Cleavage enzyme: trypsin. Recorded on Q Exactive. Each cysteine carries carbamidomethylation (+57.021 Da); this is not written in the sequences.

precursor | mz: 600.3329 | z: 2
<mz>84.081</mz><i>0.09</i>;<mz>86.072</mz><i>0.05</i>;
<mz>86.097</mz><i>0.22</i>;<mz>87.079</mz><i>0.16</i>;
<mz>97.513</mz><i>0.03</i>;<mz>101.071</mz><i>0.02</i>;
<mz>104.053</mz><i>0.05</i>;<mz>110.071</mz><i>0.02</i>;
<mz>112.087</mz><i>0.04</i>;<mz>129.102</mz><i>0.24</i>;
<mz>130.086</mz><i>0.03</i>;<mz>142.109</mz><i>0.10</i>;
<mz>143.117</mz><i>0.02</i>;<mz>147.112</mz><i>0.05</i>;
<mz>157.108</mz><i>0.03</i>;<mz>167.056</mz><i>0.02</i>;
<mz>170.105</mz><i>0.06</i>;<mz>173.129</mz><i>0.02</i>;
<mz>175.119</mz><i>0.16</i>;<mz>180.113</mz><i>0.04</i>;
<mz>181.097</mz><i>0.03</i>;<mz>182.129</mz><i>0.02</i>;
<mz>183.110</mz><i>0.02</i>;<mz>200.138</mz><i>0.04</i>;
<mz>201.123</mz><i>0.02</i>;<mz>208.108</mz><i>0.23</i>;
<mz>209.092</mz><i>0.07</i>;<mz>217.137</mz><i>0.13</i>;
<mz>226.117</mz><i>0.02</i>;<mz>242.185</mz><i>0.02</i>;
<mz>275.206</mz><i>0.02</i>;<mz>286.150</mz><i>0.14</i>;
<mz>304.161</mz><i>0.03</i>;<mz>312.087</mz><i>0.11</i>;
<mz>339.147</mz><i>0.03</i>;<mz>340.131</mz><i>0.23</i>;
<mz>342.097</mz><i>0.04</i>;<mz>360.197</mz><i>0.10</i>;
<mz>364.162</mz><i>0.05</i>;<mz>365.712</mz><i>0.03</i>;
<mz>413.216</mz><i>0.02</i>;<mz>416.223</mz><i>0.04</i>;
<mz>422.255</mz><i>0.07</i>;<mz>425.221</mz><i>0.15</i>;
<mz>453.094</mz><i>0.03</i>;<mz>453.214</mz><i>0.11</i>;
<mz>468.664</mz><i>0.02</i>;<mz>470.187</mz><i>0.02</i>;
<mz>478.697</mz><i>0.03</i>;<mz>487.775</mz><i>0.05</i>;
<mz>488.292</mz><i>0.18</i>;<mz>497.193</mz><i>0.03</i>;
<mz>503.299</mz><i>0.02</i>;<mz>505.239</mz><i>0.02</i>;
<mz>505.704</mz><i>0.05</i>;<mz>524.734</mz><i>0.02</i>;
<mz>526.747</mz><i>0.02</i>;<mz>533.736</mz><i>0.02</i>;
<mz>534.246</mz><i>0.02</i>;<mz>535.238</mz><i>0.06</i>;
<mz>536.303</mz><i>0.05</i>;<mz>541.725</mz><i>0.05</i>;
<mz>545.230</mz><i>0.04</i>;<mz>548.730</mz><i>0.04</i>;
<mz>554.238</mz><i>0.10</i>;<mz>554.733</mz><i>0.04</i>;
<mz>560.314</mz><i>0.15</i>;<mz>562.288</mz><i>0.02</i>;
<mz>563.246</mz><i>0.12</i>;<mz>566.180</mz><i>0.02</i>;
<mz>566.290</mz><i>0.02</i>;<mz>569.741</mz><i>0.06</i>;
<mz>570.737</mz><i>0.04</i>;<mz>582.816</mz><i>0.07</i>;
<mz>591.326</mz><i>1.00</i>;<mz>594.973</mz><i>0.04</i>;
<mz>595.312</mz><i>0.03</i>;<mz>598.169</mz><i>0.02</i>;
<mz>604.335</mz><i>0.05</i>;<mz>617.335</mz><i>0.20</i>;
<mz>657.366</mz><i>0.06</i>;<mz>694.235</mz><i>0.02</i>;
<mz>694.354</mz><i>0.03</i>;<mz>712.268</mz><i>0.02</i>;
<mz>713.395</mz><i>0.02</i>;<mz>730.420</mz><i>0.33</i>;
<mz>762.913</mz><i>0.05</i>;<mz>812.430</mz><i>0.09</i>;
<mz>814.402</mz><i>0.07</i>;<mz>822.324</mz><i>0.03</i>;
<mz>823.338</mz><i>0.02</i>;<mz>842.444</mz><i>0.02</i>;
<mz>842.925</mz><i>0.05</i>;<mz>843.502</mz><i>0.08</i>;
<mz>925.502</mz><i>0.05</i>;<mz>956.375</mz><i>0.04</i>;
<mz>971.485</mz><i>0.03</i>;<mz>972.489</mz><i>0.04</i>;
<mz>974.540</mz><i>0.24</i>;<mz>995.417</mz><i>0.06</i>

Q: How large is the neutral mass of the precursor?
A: 1198.651 Da. Working: subtract the proton mass 1.00728 from the m/z, then multiply by 2.

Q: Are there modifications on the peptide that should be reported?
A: Modifications to report: none.

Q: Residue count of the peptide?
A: 10 residues in total.

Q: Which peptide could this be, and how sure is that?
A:
#1 QPMILEKGQR, 99%

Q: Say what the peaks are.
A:
84.08 imm. K-NH3
86.10 imm. L/I
101.07 a1
104.05 imm. M
112.09 imm. R-NH3
157.11 y1-H2O
175.12 y1
208.11 b2-H2O
209.09 b2-NH3
226.12 b2
286.15 y2-NH3
339.15 b3-H2O
340.13 b3-NH3
360.20 y3
365.71 y6^2+
422.26 y7^2+
453.21 b4-NH3
487.78 y8^2+
488.29 y4
536.30 y9^2+
591.33 parent-H2O^2+
617.34 y5
694.35 b6-H2O
713.40 y6-NH3
730.42 y6
843.50 y7
974.54 y8
Further peaks fit a co-eluting peptide: QVENAGAIGPSR, charge 2, m/z 599.81; its peaks: y4 416.22, y7 657.37, y9 842.44, y10 971.49